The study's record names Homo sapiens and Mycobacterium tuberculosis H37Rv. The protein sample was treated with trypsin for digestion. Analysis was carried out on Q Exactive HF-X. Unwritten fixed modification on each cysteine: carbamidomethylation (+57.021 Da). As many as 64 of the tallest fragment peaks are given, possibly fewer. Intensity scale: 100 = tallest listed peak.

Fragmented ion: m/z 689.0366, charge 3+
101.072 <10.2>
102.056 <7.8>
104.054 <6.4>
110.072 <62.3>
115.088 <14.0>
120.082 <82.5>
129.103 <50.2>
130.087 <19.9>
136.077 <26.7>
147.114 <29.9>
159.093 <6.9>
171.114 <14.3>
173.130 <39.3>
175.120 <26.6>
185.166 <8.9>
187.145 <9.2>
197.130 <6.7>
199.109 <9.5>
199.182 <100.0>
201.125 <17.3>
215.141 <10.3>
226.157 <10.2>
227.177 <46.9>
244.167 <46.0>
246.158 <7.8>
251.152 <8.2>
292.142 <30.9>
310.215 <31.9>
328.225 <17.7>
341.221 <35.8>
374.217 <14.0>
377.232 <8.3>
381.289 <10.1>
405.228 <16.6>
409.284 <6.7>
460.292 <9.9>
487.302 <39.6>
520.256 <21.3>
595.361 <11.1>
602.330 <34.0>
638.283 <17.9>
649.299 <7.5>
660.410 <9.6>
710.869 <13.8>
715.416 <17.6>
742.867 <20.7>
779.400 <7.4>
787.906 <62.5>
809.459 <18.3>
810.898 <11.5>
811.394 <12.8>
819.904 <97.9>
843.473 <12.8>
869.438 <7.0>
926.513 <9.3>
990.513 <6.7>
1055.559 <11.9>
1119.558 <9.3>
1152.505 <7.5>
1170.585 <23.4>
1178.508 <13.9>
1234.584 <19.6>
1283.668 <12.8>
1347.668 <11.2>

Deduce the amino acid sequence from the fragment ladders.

From precursor m/z 689.0366 and charge 3+, the neutral mass comes to 2064.088 Da.

y series (read from the C-terminus; start 19.018, water plus a proton):
y1 175.120: +156.102 = R
y2 246.158: +71.038 = A
y3 374.217: +128.059 = Q
y4 487.302: +113.085 = L/I
y5 602.330: +115.028 = D
y6 715.416: +113.086 = L/I
y7 843.473: +128.057 = Q
y8 990.513: +147.040 = M(+15.99)
y9 1119.558: +129.045 = E
y10 1234.584: +115.026 = D
y11 1347.668: +113.084 = L/I
End of the y ladder to MH+: 717.43 = an open gap

b ions, from the N-terminus, starting at a proton (1.007):
b2 227.177: +226.170 = tentatively L/I + L/I
b3 328.225: +101.048 = T

Between the cleavages of b 328.225 and y 1347.668, by the precursor mass: 390.21 = an open gap

Partial sequence: [gap 226.170]T[gap 390.21]LDEM(ox)QLDLQAR. L is written for L/I.

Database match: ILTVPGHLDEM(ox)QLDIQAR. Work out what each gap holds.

- IL: calculated 226.168, observed 226.170
- VPGH: calculated 390.202, observed 390.21
Whole peptide: calculated 2064.067 Da, measured 2064.088.

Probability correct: 0.99
Annotated peaks:
y1 +R 175.12
y2 +A 246.16
y3 +Q 374.22
y4 +I 487.30
y5 +D 602.33
y6 +L 715.42
y7 +Q 843.47
y8 +M(ox) 990.51
y9 +E 1119.56
y10 +D 1234.58
y11 +L 1347.67
y12++ +H 742.87
y14++ +PG 819.90
y15++ +V 869.44
b2 +IL 227.18
b3 +T 328.23
y8-CH4SO 926.51
y9-CH4SO 1055.56
y10-CH4SO 1170.59
y11-CH4SO 1283.67
y12-CH4SO++ 710.87
y14-CH4SO++ 787.91
y14-H2O++ 810.90
y14-NH3++ 811.39
b3-H2O 310.22
b4-H2O 409.28
a2 199.18
internal TV-CO 173.13
internal LT-CO 187.15
internal VP 197.13
internal TV 201.13
internal LT 215.14
internal HL 251.15
internal PGH 292.14
internal PGHL 405.23
internal PGHLD 520.26
internal PGHLDE 649.30
Q immonium 101.07
E immonium 102.06
M immonium 104.05
H immonium 110.07